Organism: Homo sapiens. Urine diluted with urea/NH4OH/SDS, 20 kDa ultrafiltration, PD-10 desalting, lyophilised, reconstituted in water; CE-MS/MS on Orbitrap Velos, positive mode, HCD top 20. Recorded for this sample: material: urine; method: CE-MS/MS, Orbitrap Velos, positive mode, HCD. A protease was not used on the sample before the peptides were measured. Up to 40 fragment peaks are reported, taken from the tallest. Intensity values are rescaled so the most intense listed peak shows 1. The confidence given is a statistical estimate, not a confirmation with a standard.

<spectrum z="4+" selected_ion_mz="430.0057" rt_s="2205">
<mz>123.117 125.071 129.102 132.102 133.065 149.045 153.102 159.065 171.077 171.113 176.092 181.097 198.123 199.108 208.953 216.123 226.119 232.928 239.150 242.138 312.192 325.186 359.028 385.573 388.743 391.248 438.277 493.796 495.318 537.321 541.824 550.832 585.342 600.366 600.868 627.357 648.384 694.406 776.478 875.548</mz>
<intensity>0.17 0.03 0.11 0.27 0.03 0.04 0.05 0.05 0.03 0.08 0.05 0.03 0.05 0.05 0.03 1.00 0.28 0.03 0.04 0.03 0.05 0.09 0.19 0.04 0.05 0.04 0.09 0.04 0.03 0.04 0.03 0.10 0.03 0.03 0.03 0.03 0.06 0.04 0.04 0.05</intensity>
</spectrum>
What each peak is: {"y1": 132.102, "b5": 648.384, "b6": 776.478, "b6^2": 388.743, "b7": 875.548, "b7^2": 438.277, "b9^2": 550.832, "b10^2": 600.366, "b12^2": 694.406, "y3-H2O": 312.192, "b2-NH3": 239.150, "b9-H2O^2": 541.824, "a3": 391.248, "internal-VPQ": 325.186, "b10^2 13C": 600.868}
Match: VRYTKKVPQVSTPTL
Reliability: 99%
Elemental formula: C78H133N21O22; Error: +0.2 ppm; Matched intensity: 29%; Backbone bonds with an ion: 7 of 14; Observed mass: 1715.994 Da; Order not fixed by the main ion series: V1-K5, P8-Q9, S11-T12, P13-T14